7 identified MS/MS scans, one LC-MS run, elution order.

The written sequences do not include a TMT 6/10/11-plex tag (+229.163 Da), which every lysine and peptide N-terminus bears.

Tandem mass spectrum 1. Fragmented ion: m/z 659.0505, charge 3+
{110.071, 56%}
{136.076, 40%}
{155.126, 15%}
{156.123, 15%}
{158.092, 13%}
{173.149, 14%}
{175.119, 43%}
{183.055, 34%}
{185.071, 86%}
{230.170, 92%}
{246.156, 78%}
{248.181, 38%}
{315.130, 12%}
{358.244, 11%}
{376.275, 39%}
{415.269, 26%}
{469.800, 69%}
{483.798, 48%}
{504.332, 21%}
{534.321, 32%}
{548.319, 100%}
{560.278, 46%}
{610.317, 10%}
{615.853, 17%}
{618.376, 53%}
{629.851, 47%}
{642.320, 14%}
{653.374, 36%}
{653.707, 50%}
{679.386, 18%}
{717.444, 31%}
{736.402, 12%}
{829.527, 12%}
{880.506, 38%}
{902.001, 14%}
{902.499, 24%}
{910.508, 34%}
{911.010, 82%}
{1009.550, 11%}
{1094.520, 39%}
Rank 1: KQNHEYVNQK (confident)
Modified residues: only the fixed ones; Elemental formula: C79[13C]12H146N21[15N]3O24; Calculated monoisotopic mass: 1974.1255 Da; Bonds covered: 8 of 9; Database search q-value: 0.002; Protein match: Uncharacterized protein (PF3D7_1014900, Q8IJP6)
Ions assigned:
{110.071, 56%} [imm. H]
{136.076, 40%} [imm. Y]
{155.126, 15%} [none]
{156.123, 15%} [none]
{158.092, 13%} [none]
{173.149, 14%} [none]
{175.119, 43%} [none]
{183.055, 34%} [none]
{185.071, 86%} [none]
{230.170, 92%} [whole tag]
{246.156, 78%} [none]
{248.181, 38%} [none]
{315.130, 12%} [none]
{358.244, 11%} [b2++]
{376.275, 39%} [y1]
{415.269, 26%} [b3++]
{469.800, 69%} [none]
{483.798, 48%} [b4++]
{504.332, 21%} [y2]
{534.321, 32%} [none]
{548.319, 100%} [b5++]
{560.278, 46%} [none]
{610.317, 10%} [none]
{615.853, 17%} [none]
{618.376, 53%} [y3]
{629.851, 47%} [b6++]
{642.320, 14%} [none]
{653.374, 36%} [precursor-NH3+++]
{653.707, 50%} [precursor-NH3+++ 13C]
{679.386, 18%} [b7++]
{717.444, 31%} [y4]
{736.402, 12%} [b8++]
{829.527, 12%} [b3]
{880.506, 38%} [y5]
{902.001, 14%} [none]
{902.499, 24%} [none]
{910.508, 34%} [none]
{911.010, 82%} [none]
{1009.550, 11%} [y6]
{1094.520, 39%} [none]

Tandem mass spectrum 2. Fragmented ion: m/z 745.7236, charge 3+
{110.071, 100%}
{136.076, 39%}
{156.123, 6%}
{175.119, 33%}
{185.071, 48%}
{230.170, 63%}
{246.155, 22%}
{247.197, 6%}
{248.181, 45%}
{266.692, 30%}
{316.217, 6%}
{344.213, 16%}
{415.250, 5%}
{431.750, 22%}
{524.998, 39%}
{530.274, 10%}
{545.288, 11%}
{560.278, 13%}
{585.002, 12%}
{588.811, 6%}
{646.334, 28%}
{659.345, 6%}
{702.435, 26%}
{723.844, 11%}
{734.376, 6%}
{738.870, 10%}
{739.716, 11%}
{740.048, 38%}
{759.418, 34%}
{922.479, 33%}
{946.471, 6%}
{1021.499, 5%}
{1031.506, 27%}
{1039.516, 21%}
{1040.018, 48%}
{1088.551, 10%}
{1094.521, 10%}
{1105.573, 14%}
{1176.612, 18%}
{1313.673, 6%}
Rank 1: NNSTIYHANESNEKR (confident)
Modified residues: only the fixed ones; Elemental formula: C88[13C]8H153N27[15N]2O32; Calculated monoisotopic mass: 2234.1446 Da; Bonds covered: 10 of 14; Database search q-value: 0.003; Protein match: Peptidase, putative (PF3D7_0321500, O97289)
Ions assigned:
{110.071, 100%} [imm. H]
{136.076, 39%} [imm. Y]
{156.123, 6%} [none]
{175.119, 33%} [y1]
{185.071, 48%} [none]
{230.170, 63%} [whole tag]
{246.155, 22%} [none]
{247.197, 6%} [none]
{248.181, 45%} [none]
{266.692, 30%} [y2++]
{316.217, 6%} [a1]
{344.213, 16%} [b1]
{415.250, 5%} [none]
{431.750, 22%} [y5++]
{524.998, 39%} [none]
{530.274, 10%} [b7++]
{545.288, 11%} [b3]
{560.278, 13%} [none]
{585.002, 12%} [none]
{588.811, 6%} [y8++]
{646.334, 28%} [b4]
{659.345, 6%} [none]
{702.435, 26%} [none]
{723.844, 11%} [none]
{734.376, 6%} [none]
{738.870, 10%} [y10++]
{739.716, 11%} [precursor-H2O+++]
{740.048, 38%} [precursor-NH3+++]
{759.418, 34%} [b5]
{922.479, 33%} [b6]
{946.471, 6%} [y14++]
{1021.499, 5%} [none]
{1031.506, 27%} [none]
{1039.516, 21%} [none]
{1040.018, 48%} [none]
{1088.551, 10%} [y7-NH3]
{1094.521, 10%} [none]
{1105.573, 14%} [y7]
{1176.612, 18%} [y8]
{1313.673, 6%} [y9]

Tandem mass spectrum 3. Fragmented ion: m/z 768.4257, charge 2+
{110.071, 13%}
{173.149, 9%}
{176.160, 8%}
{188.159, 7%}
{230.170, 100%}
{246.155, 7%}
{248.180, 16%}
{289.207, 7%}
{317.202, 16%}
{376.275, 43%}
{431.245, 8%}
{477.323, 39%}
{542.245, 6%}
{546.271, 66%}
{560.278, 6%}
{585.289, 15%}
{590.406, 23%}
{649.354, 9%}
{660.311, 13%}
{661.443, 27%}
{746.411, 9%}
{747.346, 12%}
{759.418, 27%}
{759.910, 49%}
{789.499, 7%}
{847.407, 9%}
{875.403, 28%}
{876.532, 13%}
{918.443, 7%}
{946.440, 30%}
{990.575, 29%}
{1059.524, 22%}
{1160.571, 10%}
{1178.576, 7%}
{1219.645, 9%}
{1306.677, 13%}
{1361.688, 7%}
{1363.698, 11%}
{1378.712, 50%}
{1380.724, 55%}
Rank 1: SNDNSQALTK (confident)
Modified residues: only the fixed ones; Elemental formula: C58[13C]8H112N16[15N]2O23; Calculated monoisotopic mass: 1534.8357 Da; Bonds covered: 9 of 9; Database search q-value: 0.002; Protein match: Merozoite surface protein 1 (MSP1, Q8I0U8)
Ions assigned:
{110.071, 13%} [none]
{173.149, 9%} [none]
{176.160, 8%} [none]
{188.159, 7%} [none]
{230.170, 100%} [whole tag]
{246.155, 7%} [none]
{248.180, 16%} [none]
{289.207, 7%} [a1]
{317.202, 16%} [b1]
{376.275, 43%} [y1]
{431.245, 8%} [b2]
{477.323, 39%} [y2]
{542.245, 6%} [none]
{546.271, 66%} [b3]
{560.278, 6%} [none]
{585.289, 15%} [none]
{590.406, 23%} [y3]
{649.354, 9%} [none]
{660.311, 13%} [b4]
{661.443, 27%} [y4]
{746.411, 9%} [none]
{747.346, 12%} [b5]
{759.418, 27%} [precursor-H2O++]
{759.910, 49%} [precursor-NH3++]
{789.499, 7%} [y5]
{847.407, 9%} [a6]
{875.403, 28%} [b6]
{876.532, 13%} [y6]
{918.443, 7%} [a7]
{946.440, 30%} [b7]
{990.575, 29%} [y7]
{1059.524, 22%} [b8]
{1160.571, 10%} [b9]
{1178.576, 7%} [none]
{1219.645, 9%} [y9]
{1306.677, 13%} [none]
{1361.688, 7%} [none]
{1363.698, 11%} [none]
{1378.712, 50%} [none]
{1380.724, 55%} [none]

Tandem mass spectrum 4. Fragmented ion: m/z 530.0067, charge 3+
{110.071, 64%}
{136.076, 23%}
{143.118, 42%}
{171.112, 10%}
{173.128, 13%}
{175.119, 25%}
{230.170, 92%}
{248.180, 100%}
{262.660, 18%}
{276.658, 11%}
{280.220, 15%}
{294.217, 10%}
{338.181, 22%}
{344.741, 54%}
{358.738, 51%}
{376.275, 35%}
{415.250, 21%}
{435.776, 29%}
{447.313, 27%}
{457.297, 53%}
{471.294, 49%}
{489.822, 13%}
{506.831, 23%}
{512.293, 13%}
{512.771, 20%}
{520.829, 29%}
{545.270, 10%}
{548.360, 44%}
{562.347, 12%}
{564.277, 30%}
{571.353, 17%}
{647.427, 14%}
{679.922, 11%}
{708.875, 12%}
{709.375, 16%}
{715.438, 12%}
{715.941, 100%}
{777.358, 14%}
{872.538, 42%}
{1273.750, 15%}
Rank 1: KEPGAVTAK (confident)
Modified residues: only the fixed ones; Elemental formula: C63[13C]12H129N14[15N]3O19; Calculated monoisotopic mass: 1586.9964 Da; Bonds covered: 7 of 8; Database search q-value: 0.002; Protein match: Elongation factor 1-alpha (A0A2P1JI60)
Ions assigned:
{110.071, 64%} [none]
{136.076, 23%} [none]
{143.118, 42%} [none]
{171.112, 10%} [none]
{173.128, 13%} [none]
{175.119, 25%} [none]
{230.170, 92%} [whole tag]
{248.180, 100%} [none]
{262.660, 18%} [none]
{276.658, 11%} [none]
{280.220, 15%} [none]
{294.217, 10%} [b1++]
{338.181, 22%} [none]
{344.741, 54%} [none]
{358.738, 51%} [b2++]
{376.275, 35%} [y1]
{415.250, 21%} [none]
{435.776, 29%} [b4++]
{447.313, 27%} [y2]
{457.297, 53%} [none]
{471.294, 49%} [b5++]
{489.822, 13%} [none]
{506.831, 23%} [none]
{512.293, 13%} [none]
{512.771, 20%} [none]
{520.829, 29%} [b6++]
{545.270, 10%} [none]
{548.360, 44%} [y3]
{562.347, 12%} [b7-H2O++]
{564.277, 30%} [none]
{571.353, 17%} [b7++]
{647.427, 14%} [y4]
{679.922, 11%} [none]
{708.875, 12%} [none]
{709.375, 16%} [none]
{715.438, 12%} [none]
{715.941, 100%} [none]
{777.358, 14%} [none]
{872.538, 42%} [y7]
{1273.750, 15%} [none]

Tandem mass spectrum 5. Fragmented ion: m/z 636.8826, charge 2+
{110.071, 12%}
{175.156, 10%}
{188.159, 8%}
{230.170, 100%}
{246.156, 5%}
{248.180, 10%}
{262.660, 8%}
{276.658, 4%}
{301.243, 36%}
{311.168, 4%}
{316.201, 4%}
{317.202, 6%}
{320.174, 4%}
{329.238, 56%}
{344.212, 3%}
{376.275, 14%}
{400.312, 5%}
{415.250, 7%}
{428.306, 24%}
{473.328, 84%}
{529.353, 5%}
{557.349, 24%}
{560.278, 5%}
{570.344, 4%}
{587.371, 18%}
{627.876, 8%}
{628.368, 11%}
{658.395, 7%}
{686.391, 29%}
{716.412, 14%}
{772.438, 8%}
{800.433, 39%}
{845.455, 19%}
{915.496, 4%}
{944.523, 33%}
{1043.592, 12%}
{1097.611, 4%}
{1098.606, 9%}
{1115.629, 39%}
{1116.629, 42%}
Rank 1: VVEENPK (confident)
Modified residues: only the fixed ones; Elemental formula: C51[13C]8H99N11[15N]2O17; Calculated monoisotopic mass: 1271.7491 Da; Bonds covered: 6 of 6; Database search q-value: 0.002; Protein match: Elongation factor 1-alpha (A0A2P1JI60)
Ions assigned:
{110.071, 12%} [none]
{175.156, 10%} [none]
{188.159, 8%} [none]
{230.170, 100%} [whole tag]
{246.156, 5%} [none]
{248.180, 10%} [none]
{262.660, 8%} [none]
{276.658, 4%} [none]
{301.243, 36%} [a1]
{311.168, 4%} [none]
{316.201, 4%} [none]
{317.202, 6%} [none]
{320.174, 4%} [none]
{329.238, 56%} [b1]
{344.212, 3%} [none]
{376.275, 14%} [y1]
{400.312, 5%} [a2]
{415.250, 7%} [none]
{428.306, 24%} [b2]
{473.328, 84%} [y2]
{529.353, 5%} [a3]
{557.349, 24%} [b3]
{560.278, 5%} [none]
{570.344, 4%} [y3-NH3]
{587.371, 18%} [y3]
{627.876, 8%} [precursor-H2O++]
{628.368, 11%} [precursor-NH3++]
{658.395, 7%} [a4]
{686.391, 29%} [b4]
{716.412, 14%} [y4]
{772.438, 8%} [a5]
{800.433, 39%} [b5]
{845.455, 19%} [y5]
{915.496, 4%} [none]
{944.523, 33%} [y6]
{1043.592, 12%} [none]
{1097.611, 4%} [none]
{1098.606, 9%} [none]
{1115.629, 39%} [none]
{1116.629, 42%} [none]

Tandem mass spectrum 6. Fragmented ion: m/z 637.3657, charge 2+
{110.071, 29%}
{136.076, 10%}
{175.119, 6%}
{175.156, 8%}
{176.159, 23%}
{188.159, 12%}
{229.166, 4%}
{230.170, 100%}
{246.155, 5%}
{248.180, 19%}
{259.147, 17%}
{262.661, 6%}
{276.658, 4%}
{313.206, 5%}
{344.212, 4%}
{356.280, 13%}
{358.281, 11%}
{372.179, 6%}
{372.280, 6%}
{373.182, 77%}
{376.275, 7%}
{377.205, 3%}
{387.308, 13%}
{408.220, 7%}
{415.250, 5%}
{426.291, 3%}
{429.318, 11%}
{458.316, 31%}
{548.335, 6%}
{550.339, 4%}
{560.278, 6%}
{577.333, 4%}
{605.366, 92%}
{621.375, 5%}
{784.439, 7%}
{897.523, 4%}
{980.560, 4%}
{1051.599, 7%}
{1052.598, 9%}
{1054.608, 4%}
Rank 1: M[+15.9949]LYASSK (probable)
Modified residues: oxidation on M1; Elemental formula: C51[13C]8H98N10[15N]2O16S; Calculated monoisotopic mass: 1272.7154 Da; Bonds covered: 5 of 6; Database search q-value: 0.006; Protein match: Cofilin/actin-depolymerizing factor homolog 2 (PF13_0326, Q8ID92)
Ions assigned:
{110.071, 29%} [none]
{136.076, 10%} [imm. Y]
{175.119, 6%} [none]
{175.156, 8%} [none]
{176.159, 23%} [none]
{188.159, 12%} [none]
{229.166, 4%} [none]
{230.170, 100%} [whole tag]
{246.155, 5%} [none]
{248.180, 19%} [none]
{259.147, 17%} [none]
{262.661, 6%} [none]
{276.658, 4%} [none]
{313.206, 5%} [none]
{344.212, 4%} [none]
{356.280, 13%} [none]
{358.281, 11%} [none]
{372.179, 6%} [none]
{372.280, 6%} [none]
{373.182, 77%} [none]
{376.275, 7%} [y1]
{377.205, 3%} [b1]
{387.308, 13%} [none]
{408.220, 7%} [none]
{415.250, 5%} [none]
{426.291, 3%} [b2-CH4SO]
{429.318, 11%} [none]
{458.316, 31%} [none]
{548.335, 6%} [none]
{550.339, 4%} [y3]
{560.278, 6%} [none]
{577.333, 4%} [none]
{605.366, 92%} [precursor-CH4SO++]
{621.375, 5%} [y4]
{784.439, 7%} [y5]
{897.523, 4%} [y6]
{980.560, 4%} [none]
{1051.599, 7%} [none]
{1052.598, 9%} [none]
{1054.608, 4%} [none]

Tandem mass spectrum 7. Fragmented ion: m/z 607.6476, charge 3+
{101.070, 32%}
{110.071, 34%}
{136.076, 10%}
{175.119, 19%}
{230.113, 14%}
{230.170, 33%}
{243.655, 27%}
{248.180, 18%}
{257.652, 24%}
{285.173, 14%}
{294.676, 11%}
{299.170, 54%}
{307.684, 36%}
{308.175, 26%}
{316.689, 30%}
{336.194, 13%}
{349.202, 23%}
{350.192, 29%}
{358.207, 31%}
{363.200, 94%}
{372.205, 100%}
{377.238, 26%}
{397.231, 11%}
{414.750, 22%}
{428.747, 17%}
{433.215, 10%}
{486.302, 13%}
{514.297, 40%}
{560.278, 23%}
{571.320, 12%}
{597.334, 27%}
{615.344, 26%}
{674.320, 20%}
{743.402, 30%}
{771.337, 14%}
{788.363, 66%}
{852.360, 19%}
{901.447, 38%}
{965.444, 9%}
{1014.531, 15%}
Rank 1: FHTQIINNTM[+15.9949]NSR (probable)
Modified residues: oxidation on M10; Elemental formula: C74[13C]4H126N23[15N]O24S; Calculated monoisotopic mass: 1819.9202 Da; Bonds covered: 7 of 12; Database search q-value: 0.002; Protein match: PFB0640c protein (PFB0640c, Q689C9)
Ions assigned:
{101.070, 32%} [imm. Q]
{110.071, 34%} [imm. H]
{136.076, 10%} [none]
{175.119, 19%} [y1]
{230.113, 14%} [int. TQ]
{230.170, 33%} [whole tag]
{243.655, 27%} [none]
{248.180, 18%} [none]
{257.652, 24%} [b2++]
{285.173, 14%} [none]
{294.676, 11%} [none]
{299.170, 54%} [b3-H2O++]
{307.684, 36%} [none]
{308.175, 26%} [b3++]
{316.689, 30%} [none]
{336.194, 13%} [none]
{349.202, 23%} [none]
{350.192, 29%} [none]
{358.207, 31%} [none]
{363.200, 94%} [b4-H2O++]
{372.205, 100%} [b4++]
{377.238, 26%} [b1]
{397.231, 11%} [none]
{414.750, 22%} [none]
{428.747, 17%} [b5++]
{433.215, 10%} [none]
{486.302, 13%} [a2]
{514.297, 40%} [b2]
{560.278, 23%} [y5-CH4SO]
{571.320, 12%} [none]
{597.334, 27%} [b3-H2O]
{615.344, 26%} [b3]
{674.320, 20%} [y6-CH4SO]
{743.402, 30%} [b4]
{771.337, 14%} [none]
{788.363, 66%} [y7-CH4SO]
{852.360, 19%} [y7]
{901.447, 38%} [y8-CH4SO]
{965.444, 9%} [y8]
{1014.531, 15%} [y9-CH4SO]

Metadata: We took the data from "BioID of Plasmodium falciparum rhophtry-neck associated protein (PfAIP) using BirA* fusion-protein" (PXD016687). The biological source of the sample is Plasmodium falciparum. Conditions of this sample: material: schizont-infected erythrocytes; genotype: PfAIP-2xFKBP-GFP with mCherry-FRB-BirA* ligase; extract: streptavidin enrichment of biotinylated proteins; method: TMT labelling, nanoLC-MS/MS Q Exactive Plus, positive DDA; mixed samples: rapalog-treated and untreated. The peptides come from proteins digested with trypsin.